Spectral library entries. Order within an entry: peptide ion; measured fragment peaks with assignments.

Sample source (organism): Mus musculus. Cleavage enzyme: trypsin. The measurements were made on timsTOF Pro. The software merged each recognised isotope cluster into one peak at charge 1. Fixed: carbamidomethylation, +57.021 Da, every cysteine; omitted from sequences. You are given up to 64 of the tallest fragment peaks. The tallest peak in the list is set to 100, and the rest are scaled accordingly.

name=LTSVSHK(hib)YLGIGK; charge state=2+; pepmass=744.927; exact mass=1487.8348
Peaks
- 374.234 (1) y4
- 487.322 (1) y5
- 625.329 (2) b6
- 637.857 (3) y11++
- 650.389 (2) y6
- 839.461 (2) b7
- 864.510 (1) y7
- 1001.581 (2) y8
- 1002.522 (2) b8
- 1088.610 (6) y9
- 1172.627 (2) b10
- 1187.687 (1) y10
- 1285.723 (1) b11
- 1375.766 (4) y12
- 1426.795 (1)
- 1470.832 (5)
- 1488.844 (100) prec
END
Conf.: highly likely, 90%